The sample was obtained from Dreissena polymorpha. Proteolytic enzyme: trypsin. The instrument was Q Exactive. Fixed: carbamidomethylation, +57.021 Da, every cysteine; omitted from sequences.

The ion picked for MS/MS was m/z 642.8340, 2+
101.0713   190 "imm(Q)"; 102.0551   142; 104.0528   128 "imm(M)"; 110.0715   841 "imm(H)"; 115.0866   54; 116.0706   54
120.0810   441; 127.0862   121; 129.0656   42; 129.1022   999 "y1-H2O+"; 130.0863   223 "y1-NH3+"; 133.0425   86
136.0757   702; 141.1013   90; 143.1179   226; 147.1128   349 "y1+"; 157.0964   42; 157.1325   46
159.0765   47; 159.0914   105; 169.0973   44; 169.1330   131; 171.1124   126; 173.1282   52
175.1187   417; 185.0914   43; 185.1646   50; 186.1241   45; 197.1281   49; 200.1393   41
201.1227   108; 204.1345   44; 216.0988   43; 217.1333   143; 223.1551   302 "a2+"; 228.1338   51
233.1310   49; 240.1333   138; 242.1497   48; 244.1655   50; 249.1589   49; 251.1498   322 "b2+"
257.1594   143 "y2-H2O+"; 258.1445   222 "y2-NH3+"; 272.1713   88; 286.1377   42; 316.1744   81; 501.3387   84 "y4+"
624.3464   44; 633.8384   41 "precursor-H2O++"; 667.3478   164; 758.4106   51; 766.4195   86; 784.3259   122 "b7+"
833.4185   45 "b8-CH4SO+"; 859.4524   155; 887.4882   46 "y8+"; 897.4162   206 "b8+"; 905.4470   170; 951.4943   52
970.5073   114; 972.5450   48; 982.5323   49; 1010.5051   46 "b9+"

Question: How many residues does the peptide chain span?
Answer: Length: 11 residues.

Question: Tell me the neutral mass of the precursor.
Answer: A neutral mass of 1283.653 Da follows from (m/z − 1.00728) × 2.

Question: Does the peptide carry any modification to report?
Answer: Yes, this peptide has oxidation on M3.

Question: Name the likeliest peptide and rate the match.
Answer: HLM[+15.9949]GVDDLLQK, high, 99%

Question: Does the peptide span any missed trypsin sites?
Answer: Missed sites: 0.

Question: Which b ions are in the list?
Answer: b2, b7, b8 and b9.